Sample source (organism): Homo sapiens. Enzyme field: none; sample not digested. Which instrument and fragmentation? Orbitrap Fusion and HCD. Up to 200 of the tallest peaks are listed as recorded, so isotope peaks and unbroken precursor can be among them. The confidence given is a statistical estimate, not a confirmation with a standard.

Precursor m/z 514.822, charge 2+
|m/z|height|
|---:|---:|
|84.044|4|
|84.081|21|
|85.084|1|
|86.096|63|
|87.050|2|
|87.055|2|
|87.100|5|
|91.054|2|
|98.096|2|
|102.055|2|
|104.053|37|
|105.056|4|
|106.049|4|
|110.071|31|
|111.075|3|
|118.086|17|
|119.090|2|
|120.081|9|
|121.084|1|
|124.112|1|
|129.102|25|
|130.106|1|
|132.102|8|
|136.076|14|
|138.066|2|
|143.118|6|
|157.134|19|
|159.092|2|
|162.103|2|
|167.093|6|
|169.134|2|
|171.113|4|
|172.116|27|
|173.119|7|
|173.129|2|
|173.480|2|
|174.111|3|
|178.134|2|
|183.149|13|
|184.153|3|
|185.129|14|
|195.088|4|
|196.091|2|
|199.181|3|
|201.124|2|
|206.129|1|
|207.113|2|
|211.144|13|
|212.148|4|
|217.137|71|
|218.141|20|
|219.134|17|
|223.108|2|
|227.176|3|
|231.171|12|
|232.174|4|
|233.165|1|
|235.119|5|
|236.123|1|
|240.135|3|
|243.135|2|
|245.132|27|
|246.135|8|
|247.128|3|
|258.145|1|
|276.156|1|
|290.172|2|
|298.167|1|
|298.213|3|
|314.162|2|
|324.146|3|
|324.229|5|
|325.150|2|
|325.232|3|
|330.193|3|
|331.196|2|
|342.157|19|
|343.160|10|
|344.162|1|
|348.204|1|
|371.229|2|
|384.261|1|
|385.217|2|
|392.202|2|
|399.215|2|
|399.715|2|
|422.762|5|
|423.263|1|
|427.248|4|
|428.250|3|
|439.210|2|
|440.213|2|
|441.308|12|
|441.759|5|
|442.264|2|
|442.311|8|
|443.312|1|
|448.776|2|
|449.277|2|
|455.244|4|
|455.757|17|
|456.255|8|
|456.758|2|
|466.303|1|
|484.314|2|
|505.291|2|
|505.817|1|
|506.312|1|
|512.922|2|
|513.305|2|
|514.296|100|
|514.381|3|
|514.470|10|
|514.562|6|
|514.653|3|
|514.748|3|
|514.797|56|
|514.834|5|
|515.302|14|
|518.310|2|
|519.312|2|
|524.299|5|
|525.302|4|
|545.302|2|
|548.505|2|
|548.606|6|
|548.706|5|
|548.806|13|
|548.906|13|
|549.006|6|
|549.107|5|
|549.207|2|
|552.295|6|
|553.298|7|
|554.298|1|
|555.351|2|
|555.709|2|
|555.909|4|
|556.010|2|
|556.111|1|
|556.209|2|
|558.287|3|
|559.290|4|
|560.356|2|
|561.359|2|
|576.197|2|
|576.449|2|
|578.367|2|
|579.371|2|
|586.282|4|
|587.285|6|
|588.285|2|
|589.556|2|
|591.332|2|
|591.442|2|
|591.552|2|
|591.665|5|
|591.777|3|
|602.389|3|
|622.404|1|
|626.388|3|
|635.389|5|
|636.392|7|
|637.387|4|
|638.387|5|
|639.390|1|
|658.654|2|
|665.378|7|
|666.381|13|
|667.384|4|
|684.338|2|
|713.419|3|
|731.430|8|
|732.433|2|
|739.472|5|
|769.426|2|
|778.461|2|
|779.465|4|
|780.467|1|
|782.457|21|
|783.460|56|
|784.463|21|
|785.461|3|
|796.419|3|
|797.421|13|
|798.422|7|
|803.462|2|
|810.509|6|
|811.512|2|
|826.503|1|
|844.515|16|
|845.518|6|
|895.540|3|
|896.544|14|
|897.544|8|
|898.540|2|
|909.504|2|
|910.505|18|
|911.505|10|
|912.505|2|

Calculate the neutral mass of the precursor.
1027.629 Da = 2 × (m/z − 1.00728).

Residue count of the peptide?
Residues: 10.

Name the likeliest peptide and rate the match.
ALLEKIAASL 99%

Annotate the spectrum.
ion	m/z
immonium E-H2O	84.044
immonium K-NH3	84.081
immonium K-NH3 iso1	85.084
immonium L/I	86.096
immonium L/I iso1	87.100
immonium E	102.055
y1+	132.102
a2+	157.134
b2+	185.129
y2-H2O+	201.124
y2+	219.134
y3+	290.172
b3+	298.213
y8++	422.762
y8++ iso1	423.263
b9++	449.277
parent-H2O++	505.817
parent-NH3++	506.312
b5+	555.351
y6+	602.389
y7-H2O+	713.419
y7+	731.430
y7+ iso1	732.433
b7+	739.472
b8+	810.509
b8+ iso1	811.512
y8-H2O+	826.503
y8+	844.515
y8+ iso1	845.518
Looks chimeric with: MLFGHPLLV, 2+, precursor 513.79. Ions: y1+ 118.086, y2+ 231.171, b2+ 245.132, b3+ 392.202, y4+ 441.308, y5+ 578.367, b5+ 586.282, y6+ 635.389, y7+ 782.457, b7+ 796.419, y8+ 895.540, b8+ 909.504